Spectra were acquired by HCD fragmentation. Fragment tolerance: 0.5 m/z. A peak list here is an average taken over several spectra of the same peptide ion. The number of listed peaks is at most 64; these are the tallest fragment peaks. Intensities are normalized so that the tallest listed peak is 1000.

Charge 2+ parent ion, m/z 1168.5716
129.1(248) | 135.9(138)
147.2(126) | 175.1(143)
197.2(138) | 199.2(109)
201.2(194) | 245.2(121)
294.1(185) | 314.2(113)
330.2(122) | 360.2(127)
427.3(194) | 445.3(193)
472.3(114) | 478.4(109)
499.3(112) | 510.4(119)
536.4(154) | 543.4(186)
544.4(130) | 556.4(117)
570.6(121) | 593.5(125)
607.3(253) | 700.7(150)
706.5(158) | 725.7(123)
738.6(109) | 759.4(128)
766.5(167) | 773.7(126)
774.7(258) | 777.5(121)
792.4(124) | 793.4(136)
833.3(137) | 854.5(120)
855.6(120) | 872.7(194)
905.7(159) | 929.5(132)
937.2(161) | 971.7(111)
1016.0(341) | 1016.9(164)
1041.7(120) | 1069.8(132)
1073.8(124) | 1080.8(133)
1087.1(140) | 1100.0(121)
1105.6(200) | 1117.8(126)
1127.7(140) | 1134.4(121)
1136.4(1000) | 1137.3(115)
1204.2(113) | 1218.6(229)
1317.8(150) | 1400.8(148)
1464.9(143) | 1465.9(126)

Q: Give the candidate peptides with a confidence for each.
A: AEEDVTNIM(+15.99)VLAEQAVALEM(+15.99)K, probability 99%

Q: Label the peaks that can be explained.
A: 147.2 (y1), 294.1 (y2), 536.4 (y4), 607.3 (y5), 706.5 (y6), 777.5 (y7), 905.7 (y8), 1105.6 (y10), 1218.6 (y11), 1317.8 (y12), 1464.9 (y13), 201.2 (b2), 330.2 (b3), 445.3 (b4), 759.4 (b7), 129.1 (y1-H2O), 854.5 (b8-H2O), 855.6 (b8-NH3), 1465.9 (y13 iso1)

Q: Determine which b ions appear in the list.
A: b2, b3, b4 and b7.

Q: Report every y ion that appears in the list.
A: y1, y2, y4, y5, y6, y7, y8, y10, y11, y12 and y13.

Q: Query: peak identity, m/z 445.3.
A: The identity of the m/z 445.3 peak is b4: the first 4 residues (AEED), charge 1+.